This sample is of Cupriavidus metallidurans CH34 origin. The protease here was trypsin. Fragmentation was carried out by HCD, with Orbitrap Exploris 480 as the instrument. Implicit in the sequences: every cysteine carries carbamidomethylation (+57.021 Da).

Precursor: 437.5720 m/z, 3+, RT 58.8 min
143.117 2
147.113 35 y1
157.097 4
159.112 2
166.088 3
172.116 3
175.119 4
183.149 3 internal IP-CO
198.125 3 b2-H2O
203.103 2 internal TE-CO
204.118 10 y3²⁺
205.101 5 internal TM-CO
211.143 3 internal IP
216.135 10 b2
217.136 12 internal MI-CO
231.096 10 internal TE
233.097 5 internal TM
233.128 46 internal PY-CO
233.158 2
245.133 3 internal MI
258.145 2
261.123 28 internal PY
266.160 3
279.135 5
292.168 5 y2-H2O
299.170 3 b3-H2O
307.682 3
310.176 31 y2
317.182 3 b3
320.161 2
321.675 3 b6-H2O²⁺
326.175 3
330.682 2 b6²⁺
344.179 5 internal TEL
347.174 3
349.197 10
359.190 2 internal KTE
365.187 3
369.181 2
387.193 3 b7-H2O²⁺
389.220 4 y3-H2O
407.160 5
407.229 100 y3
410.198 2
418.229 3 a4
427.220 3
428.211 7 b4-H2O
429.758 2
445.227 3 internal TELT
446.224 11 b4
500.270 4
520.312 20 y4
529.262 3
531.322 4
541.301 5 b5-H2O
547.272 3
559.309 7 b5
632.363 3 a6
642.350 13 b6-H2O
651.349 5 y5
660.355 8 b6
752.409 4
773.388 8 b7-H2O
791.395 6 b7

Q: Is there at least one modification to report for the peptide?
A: None to report.

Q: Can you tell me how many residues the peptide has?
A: Number of residues: 11.

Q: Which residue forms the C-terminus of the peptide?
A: K, lysine.

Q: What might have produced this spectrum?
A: {"SKTELTMIPYK": "99%"}

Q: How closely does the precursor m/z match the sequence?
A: Error -0.8 ppm vs. calculated m/z 437.5723.